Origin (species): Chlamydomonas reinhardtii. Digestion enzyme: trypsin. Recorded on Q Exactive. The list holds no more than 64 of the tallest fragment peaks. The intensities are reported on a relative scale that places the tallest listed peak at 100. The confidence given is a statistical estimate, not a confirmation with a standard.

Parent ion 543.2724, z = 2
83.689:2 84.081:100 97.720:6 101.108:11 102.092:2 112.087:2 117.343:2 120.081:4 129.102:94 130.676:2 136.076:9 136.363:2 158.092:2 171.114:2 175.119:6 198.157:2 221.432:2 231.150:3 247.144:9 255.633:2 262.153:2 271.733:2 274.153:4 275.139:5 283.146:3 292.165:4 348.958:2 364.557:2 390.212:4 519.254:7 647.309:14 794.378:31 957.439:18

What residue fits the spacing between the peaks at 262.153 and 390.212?
That is a gap of 128.059, so it matches glutamine (Q) (residue mass 128.059).

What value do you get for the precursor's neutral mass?
1084.530 Da, i.e. (m/z − 1.00728) × 2.

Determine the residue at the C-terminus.
Arginine, symbol R.

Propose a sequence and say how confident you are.
KYFQEQSR (99%)

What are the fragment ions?
imm K-NH3 84.081, a(1) 101.108, imm R-NH3 112.087, imm F 120.081, imm Y 136.076, y(1)-NH3 158.092, y(1) 175.119, y(2) 262.153, b(2)-H2O 274.153, b(2)-NH3 275.139, b(2) 292.165, y(3) 390.212, y(4) 519.254, y(5) 647.309, y(6) 794.378, y(7) 957.439

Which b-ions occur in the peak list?
b2.

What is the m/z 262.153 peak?
For m/z 262.153, the assignment is y(2): the last 2 residues (SR), charge 1+.

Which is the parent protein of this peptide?
Large ribosomal subunit protein uL30m (CHLRE_05g234659v5, A0A2K3DSP9), residues 169 to 176.

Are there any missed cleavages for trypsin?
1 (after K1).